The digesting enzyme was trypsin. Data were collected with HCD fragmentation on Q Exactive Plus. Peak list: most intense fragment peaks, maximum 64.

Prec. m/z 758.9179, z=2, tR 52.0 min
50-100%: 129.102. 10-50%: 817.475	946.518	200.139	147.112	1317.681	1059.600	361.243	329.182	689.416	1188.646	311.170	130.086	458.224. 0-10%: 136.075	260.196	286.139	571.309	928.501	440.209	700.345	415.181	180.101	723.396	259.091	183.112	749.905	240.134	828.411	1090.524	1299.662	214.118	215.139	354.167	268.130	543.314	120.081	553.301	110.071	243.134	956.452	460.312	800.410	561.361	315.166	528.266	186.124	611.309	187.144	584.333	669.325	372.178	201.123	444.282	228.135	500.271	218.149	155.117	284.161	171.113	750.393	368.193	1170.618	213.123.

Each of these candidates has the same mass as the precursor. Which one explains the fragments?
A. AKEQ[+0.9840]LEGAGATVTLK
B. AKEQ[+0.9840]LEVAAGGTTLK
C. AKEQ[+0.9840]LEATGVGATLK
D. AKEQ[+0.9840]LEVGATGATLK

A, i.e. AKEQ[+0.9840]LEGAGATVTLK. b and y ions that find a matching peak: 18 for A, 15 for B, 14 for C and 14 for D.

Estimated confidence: 99%
Explained peaks: y1 147.112, y2 260.196, y3 361.243, y4 460.312, y5 561.361, y7 689.416, y9 817.475, y10 946.518, y11 1059.600, y12 1188.646, y13 1317.681, y14++ 723.396, b2 200.139, b3 329.182, b4 458.224, b5 571.309, b6 700.345, b8 828.411, y1-H2O 129.102, y1-NH3 130.086, y10-H2O 928.501, y13-H2O 1299.662, b2-NH3 183.112, b3-H2O 311.170, b4-H2O 440.209, b5-H2O 553.301, a5 543.314, a8 800.410, precursor-H2O++ 749.905, precursor-NH3++ 750.393, internal-TL-CO 187.144, internal-TV 201.123, internal-TL 215.139, internal-Q[+0.9840]L 243.134, internal-EQ[+0.9840] 259.091, internal-EQ[+0.9840]L-H2O 354.167, internal-EQ[+0.9840]L 372.178, internal-KEQ[+0.9840]L 500.271